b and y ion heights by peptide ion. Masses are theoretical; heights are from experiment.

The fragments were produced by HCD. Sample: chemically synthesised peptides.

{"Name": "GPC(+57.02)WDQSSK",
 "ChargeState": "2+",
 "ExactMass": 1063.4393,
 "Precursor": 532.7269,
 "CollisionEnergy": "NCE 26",
 "mz_values": [147.113,155.081,234.145,315.112,321.177,449.235,455.690,501.191,504.216,564.262,616.218,744.277,750.342,831.309,910.372,918.341],
 "intensity_values": [0.07,0.28,0.12,0.58,0.15,0.22,0.32,0.05,0.69,0.45,0.09,0.03,1.00,0.01,0.87,0.02],
 "annotation": ["y(1)","b(2)","y(2)","b(3)","y(3)","y(4)","y(7)^2","b(4)","y(8)^2","y(5)","b(5)","b(6)","y(6)","b(7)","y(7)","b(8)"]}

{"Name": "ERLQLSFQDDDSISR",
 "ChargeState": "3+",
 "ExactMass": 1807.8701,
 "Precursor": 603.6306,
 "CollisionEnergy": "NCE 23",
 "mz_values": [175.119,262.151,286.151,320.692,364.208,375.235,437.743,462.267,468.207,501.772,527.294,541.741,559.285,577.294,585.257,640.378,692.321,727.410,807.348,874.478,935.406,1002.537,1082.475,1169.507],
 "intensity_values": [0.03,0.18,0.02,0.02,0.15,0.09,0.13,0.19,0.23,0.12,0.27,0.21,0.09,0.22,0.07,0.42,0.35,0.54,1.00,0.38,0.43,0.09,0.16,0.09],
 "annotation": ["y(1)","y(2)","b(2)","b(5)^2","b(6)^2","y(3)","b(7)^2","y(4)","y(8)^2","b(8)^2","b(4)","y(9)^2","b(9)^2","y(5)","y(10)^2","b(5)","y(6)","b(6)","y(7)","b(7)","y(8)","b(8)","y(9)","y(10)"]}

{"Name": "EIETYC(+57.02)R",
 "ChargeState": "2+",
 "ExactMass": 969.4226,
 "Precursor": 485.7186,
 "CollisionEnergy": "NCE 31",
 "mz_values": [175.119,243.134,300.134,335.150,498.213,599.261,728.303,841.387],
 "intensity_values": [0.26,0.11,0.02,0.41,0.48,0.79,1.00,0.02],
 "annotation": ["y(1)","b(2)","y(4)^2","y(2)","y(3)","y(4)","y(5)","y(6)"]}

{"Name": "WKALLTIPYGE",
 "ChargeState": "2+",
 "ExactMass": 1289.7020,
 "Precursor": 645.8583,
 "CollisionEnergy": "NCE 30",
 "mz_values": [148.060,205.082,315.182,368.145,386.219,413.763,465.198,499.303,578.282,612.387,713.434,826.519,1086.635,1143.656],
 "intensity_values": [0.14,0.21,0.05,0.12,0.03,0.02,1.00,0.05,0.10,0.07,0.12,0.26,0.03,0.03],
 "annotation": ["y(1)","y(2)","b(2)","y(3)","b(3)","b(7)^2","y(4)","b(4)","y(5)","b(5)","b(6)","b(7)","b(9)","b(10)"]}

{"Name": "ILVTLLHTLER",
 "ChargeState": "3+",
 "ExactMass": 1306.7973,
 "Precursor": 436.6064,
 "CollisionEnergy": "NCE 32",
 "mz_values": [175.119,227.175,304.162,328.180,384.722,417.246,427.292,441.264,491.788,518.293,541.322,597.864,655.352,768.436,881.520,982.568,1081.636],
 "intensity_values": [0.19,0.28,0.04,0.42,0.25,0.11,0.04,0.17,0.41,0.53,0.23,0.06,1.00,0.62,0.31,0.31,0.02],
 "annotation": ["y(1)","b(2)","y(2)","y(5)^2","y(6)^2","y(3)","b(4)","y(7)^2","y(8)^2","y(4)","y(9)^2","y(10)^2","y(5)","y(6)","y(7)","y(8)","y(9)"]}

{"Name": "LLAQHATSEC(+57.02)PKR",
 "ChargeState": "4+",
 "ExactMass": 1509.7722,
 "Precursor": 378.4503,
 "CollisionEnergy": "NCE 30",
 "mz_values": [175.119,200.637,227.175,280.652,303.214,345.174,362.510,388.690,400.267,428.875,439.213,466.570,474.732,543.261,560.297,642.809,689.340,776.372,877.420,948.457],
 "intensity_values": [0.47,0.15,0.07,0.24,0.04,0.05,0.89,0.21,0.82,0.25,0.42,0.22,0.46,1.00,0.43,0.15,0.24,0.41,0.50,0.40],
 "annotation": ["y(1)","y(3)^2","b(2)","y(4)^2","y(2)","y(5)^2","y(9)^3","y(6)^2","y(3)","y(11)^3","y(7)^2","y(12)^3","y(8)^2","y(9)^2","y(4)","y(11)^2","y(5)","y(6)","y(7)","y(8)"]}

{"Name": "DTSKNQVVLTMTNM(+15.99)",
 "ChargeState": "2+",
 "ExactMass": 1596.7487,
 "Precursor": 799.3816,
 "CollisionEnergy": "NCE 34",
 "mz_values": [166.053,217.082,280.096,381.144,387.193,436.727,493.269,512.184,543.793,546.252,613.232,674.310,726.316,773.379,872.447,924.453,985.531,1086.579],
 "intensity_values": [1.00,0.10,0.99,0.65,0.09,0.11,0.05,0.24,0.14,0.15,0.14,0.25,0.08,0.37,0.38,0.04,0.14,0.10],
 "annotation": ["y(1)","b(2)","y(2)","y(3)","b(7)^2","b(8)^2","b(9)^2","y(4)","b(10)^2","b(5)","y(5)","b(6)","y(6)","b(7)","b(8)","y(8)","b(9)","b(10)"]}

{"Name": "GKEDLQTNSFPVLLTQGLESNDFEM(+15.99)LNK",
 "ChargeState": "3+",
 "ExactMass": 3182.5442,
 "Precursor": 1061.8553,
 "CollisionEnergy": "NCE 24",
 "mz_values": [147.113,186.124,261.156,374.240,430.193,521.275,543.277,609.293,650.318,658.828,671.336,678.311,715.370,770.851,771.912,797.386,821.375,822.436,886.465,912.413,914.976,934.459,971.518,973.458,1026.456,1032.520,1036.039,1079.555,1106.054,1113.488,1120.527,1194.090,1206.591,1242.531,1267.624,1316.648,1332.145,1355.615,1405.663,1412.636,1429.732,1462.205,1540.695,1542.816,1641.742,1643.864,1754.827,1771.922,1828.944,1867.911],
 "intensity_values": [0.18,0.04,0.39,0.25,0.05,0.34,0.09,0.07,0.27,0.11,0.16,0.04,0.28,0.19,0.27,0.18,0.26,0.22,0.15,0.19,0.34,0.11,0.16,0.11,0.38,0.36,0.18,0.06,0.05,1.00,0.60,0.06,0.04,0.87,0.03,0.34,0.05,0.30,0.05,0.89,0.26,0.05,0.19,0.23,0.24,0.07,0.11,0.06,0.02,0.03],
 "annotation": ["y(1)","b(2)","y(2)","y(3)","b(4)","y(4)","b(5)","b(11)^2","y(5)","b(12)^2","b(6)","y(11)^2","b(13)^2","y(13)^2","b(14)^2","y(6)","y(14)^2","b(15)^2","b(16)^2","y(7)","b(17)^2","y(16)^2","b(18)^2","b(9)","y(8)","y(18)^2","b(19)^2","b(20)^2","y(19)^2","y(9)","b(10)","b(22)^2","y(21)^2","y(10)","b(23)^2","b(12)","b(24)^2","y(11)","b(25)^2","y(12)","b(13)","b(26)^2","y(13)","b(14)","y(14)","b(15)","y(15)","b(16)","b(17)","y(16)"]}

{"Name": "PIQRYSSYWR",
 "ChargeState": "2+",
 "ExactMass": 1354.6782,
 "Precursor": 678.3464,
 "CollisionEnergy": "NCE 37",
 "mz_values": [175.119,211.144,339.203,361.198,373.203,416.719,431.198,495.304,498.251,509.249,524.262,573.278,591.291,611.294,629.820,658.367,698.326,745.399,832.431,861.389,995.495,1181.574],
 "intensity_values": [1.00,0.29,0.14,0.12,0.02,0.02,0.04,0.18,0.02,0.06,0.08,0.13,0.03,0.14,0.08,0.04,0.32,0.06,0.24,0.57,0.46,0.14],
 "annotation": ["y(1)","b(2)","b(3)","y(2)","b(6)^2","b(7)^2","y(6)^2","b(4)","b(8)^2","y(7)^2","y(3)","y(8)^2","b(9)^2","y(4)","y(9)^2","b(5)","y(5)","b(6)","b(7)","y(6)","b(8)","b(9)"]}

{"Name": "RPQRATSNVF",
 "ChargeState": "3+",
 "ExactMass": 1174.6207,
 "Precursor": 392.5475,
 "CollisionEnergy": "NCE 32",
 "mz_values": [166.086,254.161,269.664,355.706,382.220,399.222,456.244,505.778,911.481],
 "intensity_values": [0.32,0.01,0.02,0.03,0.01,0.09,1.00,0.04,0.02],
 "annotation": ["y(1)","b(2)","b(4)^2","b(6)^2","b(3)","b(7)^2","b(8)^2","b(9)^2","b(8)"]}

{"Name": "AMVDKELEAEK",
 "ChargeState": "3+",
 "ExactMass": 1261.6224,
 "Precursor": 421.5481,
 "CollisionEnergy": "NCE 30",
 "mz_values": [147.113,203.085,276.155,347.193,423.732,476.235,481.245,530.780,589.319,596.300,674.318,718.362,846.457,961.484,1060.552],
 "intensity_values": [0.51,0.39,0.17,0.43,0.66,0.36,0.93,1.00,0.52,0.30,0.06,0.91,0.40,0.56,0.06],
 "annotation": ["y(1)","b(2)","y(2)","y(3)","y(7)^2","y(4)","y(8)^2","y(9)^2","y(5)","y(10)^2","b(6)","y(6)","y(7)","y(8)","y(9)"]}